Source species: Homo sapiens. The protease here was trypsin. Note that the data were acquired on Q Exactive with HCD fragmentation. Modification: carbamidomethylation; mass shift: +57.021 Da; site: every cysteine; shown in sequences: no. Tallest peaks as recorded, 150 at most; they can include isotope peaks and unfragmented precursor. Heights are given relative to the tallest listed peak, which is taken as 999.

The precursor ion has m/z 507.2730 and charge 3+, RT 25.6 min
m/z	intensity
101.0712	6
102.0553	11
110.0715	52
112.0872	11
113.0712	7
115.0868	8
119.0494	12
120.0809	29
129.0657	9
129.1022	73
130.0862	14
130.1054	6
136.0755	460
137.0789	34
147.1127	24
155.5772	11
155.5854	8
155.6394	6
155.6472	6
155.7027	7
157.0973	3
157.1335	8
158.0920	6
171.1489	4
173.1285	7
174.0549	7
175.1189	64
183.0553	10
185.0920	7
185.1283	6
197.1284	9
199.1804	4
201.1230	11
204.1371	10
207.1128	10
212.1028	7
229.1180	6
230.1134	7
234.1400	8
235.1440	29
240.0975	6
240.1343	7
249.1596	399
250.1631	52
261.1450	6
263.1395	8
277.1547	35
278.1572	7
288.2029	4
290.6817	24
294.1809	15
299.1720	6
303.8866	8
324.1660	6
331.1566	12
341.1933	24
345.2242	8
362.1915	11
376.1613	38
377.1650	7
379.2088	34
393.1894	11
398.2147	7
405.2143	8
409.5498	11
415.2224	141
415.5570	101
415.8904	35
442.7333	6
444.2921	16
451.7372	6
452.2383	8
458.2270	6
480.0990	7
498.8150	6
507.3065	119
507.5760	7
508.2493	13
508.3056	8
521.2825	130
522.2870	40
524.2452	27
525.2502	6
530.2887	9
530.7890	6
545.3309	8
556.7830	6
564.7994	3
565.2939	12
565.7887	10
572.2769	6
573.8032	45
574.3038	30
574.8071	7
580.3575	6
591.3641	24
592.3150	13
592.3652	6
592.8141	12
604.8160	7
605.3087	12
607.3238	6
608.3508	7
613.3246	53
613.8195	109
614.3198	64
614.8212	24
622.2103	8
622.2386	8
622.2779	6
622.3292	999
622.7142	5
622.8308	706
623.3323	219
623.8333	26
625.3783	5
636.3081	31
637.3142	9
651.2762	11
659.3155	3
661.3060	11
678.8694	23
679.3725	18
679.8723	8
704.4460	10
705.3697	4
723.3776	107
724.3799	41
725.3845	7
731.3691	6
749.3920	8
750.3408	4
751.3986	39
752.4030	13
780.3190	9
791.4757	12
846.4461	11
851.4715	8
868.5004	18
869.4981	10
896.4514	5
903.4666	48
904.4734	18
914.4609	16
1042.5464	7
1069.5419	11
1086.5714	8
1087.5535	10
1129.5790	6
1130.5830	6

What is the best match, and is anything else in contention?
#1 YIPSRGPLDKW(diox)R - fairly confident, 90%

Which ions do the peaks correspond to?
112.09: immonium R-17; 136.08: immonium Y; 137.08: immonium Y isotope; 157.10: PS-28 internal; 158.09: y1-17; 175.12: y1; 185.09: PS internal; 201.12: LD-28 internal; 229.12: LD internal; 249.16: a2; 250.16: a2 isotope; 261.15: y3(2+); 277.15: b2; 278.16: b2 isotope; 341.19: PSR internal; 376.16: y2-17; 377.17: y2-17 isotope; 393.19: y2; 398.21: PSRG internal; 415.22: y10(3+); 415.56: y10(3+) isotope; 415.89: y10(3+) 2nd isotope; 452.24: y7(2+); 521.28: y3; 522.29: y3 isotope; 530.29: y8(2+); 530.79: y8(2+) isotope; 564.80: y9-18(2+); 565.29: y9-17(2+); 573.80: y9(2+); 574.30: y9(2+) isotope; 574.81: y9(2+) 2nd isotope; 608.35: PSRGPL internal; 613.32: y10-18(2+); 613.82: y10-17(2+); 614.32: y10-17(2+) isotope; 614.82: y10-17(2+) 2nd isotope; 622.33: y10(2+); 622.83: y10(2+) isotope; 623.33: y10(2+) 2nd isotope; 623.83: y10(2+) 3rd isotope; 636.31: y4; 637.31: y4 isotope; 678.87: y11(2+); 679.37: y11(2+) isotope; 679.87: y11(2+) 2nd isotope; 749.39: y5; 846.45: y6; 903.47: y7; 904.47: y7 isotope; 1042.55: y8-17; 1129.58: y9-17; 1130.58: y9-17 isotope